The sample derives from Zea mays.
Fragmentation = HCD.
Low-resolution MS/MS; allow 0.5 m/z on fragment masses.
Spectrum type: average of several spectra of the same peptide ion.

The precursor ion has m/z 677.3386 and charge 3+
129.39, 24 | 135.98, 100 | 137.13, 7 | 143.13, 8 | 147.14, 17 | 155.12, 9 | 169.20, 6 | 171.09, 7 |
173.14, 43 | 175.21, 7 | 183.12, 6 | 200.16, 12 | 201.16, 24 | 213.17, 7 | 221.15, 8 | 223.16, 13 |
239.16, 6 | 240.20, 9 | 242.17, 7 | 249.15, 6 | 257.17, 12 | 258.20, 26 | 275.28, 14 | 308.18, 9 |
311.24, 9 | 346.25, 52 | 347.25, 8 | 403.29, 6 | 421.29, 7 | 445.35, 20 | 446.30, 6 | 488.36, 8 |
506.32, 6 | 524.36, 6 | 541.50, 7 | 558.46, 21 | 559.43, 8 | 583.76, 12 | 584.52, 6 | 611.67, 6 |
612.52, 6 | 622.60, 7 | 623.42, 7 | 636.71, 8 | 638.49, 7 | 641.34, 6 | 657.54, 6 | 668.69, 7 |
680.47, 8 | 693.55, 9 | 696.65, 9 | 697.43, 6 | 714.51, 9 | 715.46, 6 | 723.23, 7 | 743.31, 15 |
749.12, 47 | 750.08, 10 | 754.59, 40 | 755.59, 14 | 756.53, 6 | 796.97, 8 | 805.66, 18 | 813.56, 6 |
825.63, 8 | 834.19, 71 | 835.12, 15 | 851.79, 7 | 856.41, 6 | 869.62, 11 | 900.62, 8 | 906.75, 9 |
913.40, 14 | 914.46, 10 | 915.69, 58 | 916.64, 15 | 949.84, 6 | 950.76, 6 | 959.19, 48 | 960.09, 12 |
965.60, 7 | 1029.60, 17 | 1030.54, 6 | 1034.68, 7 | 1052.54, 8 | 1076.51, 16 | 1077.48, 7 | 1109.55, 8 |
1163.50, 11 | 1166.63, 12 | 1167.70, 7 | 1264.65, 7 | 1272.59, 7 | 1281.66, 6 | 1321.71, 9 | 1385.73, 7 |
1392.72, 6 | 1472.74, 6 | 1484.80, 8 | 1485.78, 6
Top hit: LSYGLSQDHC(cam)DPVLVAQK [99%]
Molecular formula: C88H140N24O29S
Theoretical neutral mass: 2028.9939 Da
Order taken from the database: C10-D11
Fragment ions: 135.98 imm. Y | 147.14 y1 | 173.14 a2 | 183.12 b2-H2O | 201.16 b2 | 223.16 y4++ | 257.17 y2-H2O | 258.20 y2-NH3 | 275.28 y2 | 311.24 b6++ | 346.25 y3 | 403.29 b4-H2O | 421.29 b4 | 445.35 y4 | 446.30 y4 M+1 | 558.46 y5 | 559.43 y5 M+1 | 583.76 y10++ | 641.34 y11++ | 657.54 y6 | 749.12 y13++ | 754.59 y7 | 755.59 y7 M+1 | 805.66 y14++ | 834.19 y15++ | 869.62 y8 or b16-H2O++ | 915.69 y16++ | 959.19 y17++ | 1029.60 y9 | 1030.54 y9 M+1 | 1166.63 y10 | 1167.70 y10 M+1 | 1264.65 y11-NH3 | 1281.66 y11 | 1392.72 y12-NH3 | 1472.74 b13